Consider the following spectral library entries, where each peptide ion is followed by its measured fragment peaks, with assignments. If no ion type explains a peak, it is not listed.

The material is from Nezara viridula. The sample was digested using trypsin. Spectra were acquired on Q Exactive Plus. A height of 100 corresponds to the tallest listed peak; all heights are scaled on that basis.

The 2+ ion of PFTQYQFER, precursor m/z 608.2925
84.045 7 E-H2O immonium
101.071 4 Q immonium
120.080 15 F immonium
136.075 18 Y immonium
175.118 33 y_1
217.133 100 a_2
230.113 7 internal TQ
245.128 38 b_2
346.174 8 b_3
451.229 7 y_3
579.288 14 y_4
599.283 28 precursor-H2O++
742.349 42 y_5
853.378 6 y_6-NH3
870.400 30 y_6
971.456 98 y_7
1118.526 40 y_8
Estimated probability: 99%

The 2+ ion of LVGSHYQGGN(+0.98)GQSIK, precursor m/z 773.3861
110.072 19 H immonium
129.102 29 y_1-H2O
130.086 11 y_1-NH3
147.112 40 y_1
185.163 46 a_2
213.158 16 b_2
260.194 15 y_2
347.226 29 y_3
445.182 9 internal GSHY
466.274 16 a_5
476.262 13 b_5-H2O
494.264 30 b_5
532.308 68 y_5
595.282 65 y_11++
634.773 14 b_13-H2O++
638.787 10 y_12++
657.326 31 b_6
667.310 100 y_13++
716.839 16 y_14++
717.345 17 y_14++ isotope
761.381 66 y_8
764.370 37 precursor-H2O++
785.380 17 b_7
872.397 31 y_9-NH3
889.423 33 y_9
1014.448 38 b_10
1052.495 70 y_10
1199.525 10 b_12
1286.545 10 b_13
1333.589 26 y_13
Estimated probability: 99%

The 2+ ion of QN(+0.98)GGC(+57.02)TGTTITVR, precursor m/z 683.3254
101.071 8 a_1
133.043 10 C(cam) immonium
175.119 17 y_1
201.123 3 internal TV
216.098 7 a_2
226.083 6 b_2-H2O
227.066 10 b_2-NH3
244.093 14 b_2
274.187 6 y_2
283.104 3 b_3-H2O
284.087 9 b_3-NH3
301.115 2 b_3
340.126 8 b_4-H2O
341.109 15 b_4-NH3
358.136 29 b_4
358.206 2 y_3-NH3
375.235 29 y_3
415.740 1 y_8-H2O++
488.321 9 y_4
495.758 1 y_9-H2O++
501.140 5 b_5-NH3
504.762 3 y_9++
518.166 2 b_5
589.368 19 y_5
602.193 1 b_6-NH3
674.319 100 precursor-H2O++
690.414 14 y_6
729.423 4 y_7-H2O
747.436 62 y_7
830.472 6 y_8-H2O
848.483 57 y_8
1008.517 13 y_9
1065.534 10 y_10
1122.557 31 y_11
1237.578 10 y_12
Estimated probability: 99%

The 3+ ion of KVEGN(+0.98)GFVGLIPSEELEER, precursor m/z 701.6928
157.097 3 internal VG
175.118 5 y_1
185.091 6 internal PS
201.123 2 internal VE-CO
229.118 2 internal VE
304.161 5 y_2
433.204 2 y_3
443.180 2 internal PSEE
445.224 2 b_9++
485.727 2 y_8-H2O++
494.732 33 y_8++
546.284 2 y_4
675.329 5 y_5
733.351 4 b_7
804.376 10 y_6
889.440 27 b_9
891.407 16 y_7
970.441 4 y_8-H2O
984.521 2 b_10-H2O
988.455 100 y_8
1002.522 36 b_10
1101.546 4 y_9
1115.598 13 b_11
Estimated probability: 90%

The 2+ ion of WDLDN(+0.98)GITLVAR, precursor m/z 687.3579
159.091 100 W immonium
175.119 5 y_1
185.165 2 internal LV-CO
201.123 5 internal DL-CO
213.159 4 internal LV
229.118 6 internal DL
246.156 7 y_2
274.117 5 a_2
302.113 39 b_2
345.223 8 y_3
415.197 4 b_3
458.308 5 y_4
559.355 21 y_5
672.438 10 y_6
729.464 24 y_7
826.474 4 y_8-H2O
844.487 49 y_8
959.514 46 y_9
1072.598 30 y_10
1187.626 16 y_11
Estimated probability: 99%